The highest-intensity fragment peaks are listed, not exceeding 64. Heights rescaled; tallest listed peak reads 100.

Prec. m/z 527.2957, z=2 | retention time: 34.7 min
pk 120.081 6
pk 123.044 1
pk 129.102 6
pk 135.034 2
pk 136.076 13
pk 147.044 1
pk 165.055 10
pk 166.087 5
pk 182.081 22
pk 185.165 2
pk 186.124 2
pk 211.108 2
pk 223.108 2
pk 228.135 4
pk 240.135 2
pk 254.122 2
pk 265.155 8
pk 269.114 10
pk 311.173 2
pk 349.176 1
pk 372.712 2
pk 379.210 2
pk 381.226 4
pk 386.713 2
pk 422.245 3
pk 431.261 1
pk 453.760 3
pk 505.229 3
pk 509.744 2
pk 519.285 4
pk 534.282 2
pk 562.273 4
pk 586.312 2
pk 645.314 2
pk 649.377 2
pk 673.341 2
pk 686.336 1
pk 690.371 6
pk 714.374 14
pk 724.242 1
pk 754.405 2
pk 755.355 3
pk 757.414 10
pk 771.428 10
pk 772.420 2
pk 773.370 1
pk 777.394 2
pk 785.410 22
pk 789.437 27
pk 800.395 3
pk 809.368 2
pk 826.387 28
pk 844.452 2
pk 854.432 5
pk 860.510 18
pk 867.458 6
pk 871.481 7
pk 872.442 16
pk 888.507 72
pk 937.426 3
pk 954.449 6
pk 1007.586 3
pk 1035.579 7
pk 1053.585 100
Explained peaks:
166.09,y1
265.16,y2
240.14,b2
311.17,b3
562.27,b5
690.37,b6
789.44,b7
888.51,b8
223.11,b2-NH3
673.34,b6-NH3
771.43,b7-H2O
772.42,b7-NH3
386.71,b7-NH3++
871.48,b8-NH3
534.28,a5
860.51,a8
1053.59,p
120.08,F immonium
Candidate: (-17.03)-QKANHKVVF - near certain, 99%
Molecular formula: C49H76N14O12
Error: +0.1 ppm
Explained intensity: 53%
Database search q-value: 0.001
Organism: Homo sapiens
Measured neutral mass: 1052.577 Da
Order not fixed by the main ion series: Q1-K2, N4-H5
Probably mixed in: VQARMQASY/2 at m/z 527.26, with y1 182.08, b2 228.14, y2 269.11, b5 586.31, b6 714.37, y6 755.36, b7 785.41, y7 826.39, b8 872.44, y8 954.45

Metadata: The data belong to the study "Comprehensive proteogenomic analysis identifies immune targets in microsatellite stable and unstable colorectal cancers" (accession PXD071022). Source species: Homo sapiens. Take into account that no protease digestion was applied to these peptides. These spectra were measured on Orbitrap Ascend.